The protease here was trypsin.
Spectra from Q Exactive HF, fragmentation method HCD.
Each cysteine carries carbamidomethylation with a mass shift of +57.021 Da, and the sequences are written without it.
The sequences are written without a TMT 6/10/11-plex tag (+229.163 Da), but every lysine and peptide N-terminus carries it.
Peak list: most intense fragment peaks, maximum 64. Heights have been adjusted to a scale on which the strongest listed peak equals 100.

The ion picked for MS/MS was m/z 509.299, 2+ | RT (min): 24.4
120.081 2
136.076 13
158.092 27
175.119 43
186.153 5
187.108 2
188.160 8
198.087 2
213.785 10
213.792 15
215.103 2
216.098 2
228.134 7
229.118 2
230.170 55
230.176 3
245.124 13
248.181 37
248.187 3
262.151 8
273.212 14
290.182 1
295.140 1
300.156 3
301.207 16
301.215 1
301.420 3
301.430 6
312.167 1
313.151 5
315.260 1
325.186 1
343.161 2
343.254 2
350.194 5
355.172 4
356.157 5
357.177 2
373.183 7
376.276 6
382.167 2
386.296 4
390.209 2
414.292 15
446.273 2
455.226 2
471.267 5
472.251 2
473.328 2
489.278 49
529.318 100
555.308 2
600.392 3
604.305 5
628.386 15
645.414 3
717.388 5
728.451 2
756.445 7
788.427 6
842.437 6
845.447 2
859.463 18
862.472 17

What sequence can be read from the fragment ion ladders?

For precursor m/z 509.299 and charge 2+: neutral mass 1016.583 Da.

From a start of water plus a proton (19.018), the y ions read from the C-terminal end:
y1 175.119: +156.101 = R
y2 262.151: +87.032 = S
y3 390.209: +128.058 = Q
y4 489.278: +99.069 = V
y5 604.305: +115.027 = D
y6 717.388: +113.083 = L/I
MH+ - last y ion: 300.20 = A with the terminal +229.16

Beginning at a proton (1.007), read the b ions from the N-terminus:
b1 301.207: +300.200 = A with the terminal +229.16
b2 414.292: +113.085 = L/I
b3 529.318: +115.026 = D
b4 628.386: +99.068 = V
b5 756.445: +128.059 = Q
From the end of the b ladder to the whole peptide (MH+, less water): 243.14 = a gap (could be R + S, in either order)

The peptide that matches is ALDVQSR, with a calculated mass of 1016.582 Da. The masses do not tell L from I, so that choice is not read from the ladders.

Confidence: 0.99
Marked peaks: y1 (175.119); y2 (262.151); y3 (390.209); y4 (489.278); y5 (604.305); y6 (717.388); b1 (301.207); b2 (414.292); b3 (529.318); b4 (628.386); b5 (756.445); y1-NH3 (158.092); y2-NH3 (245.124); y3-NH3 (373.183); y4-H2O (471.267); y4-NH3 (472.251); y6-H2O^2 (350.194); a1 (273.212); a2 (386.296); a4 (600.392); a5 (728.451); internal DV-CO (187.108); internal QS-H2O (198.087); internal DV (215.103); internal QS (216.098); internal VQ (228.134); internal LD (229.118); internal DVQ (343.161); whole tag (230.170)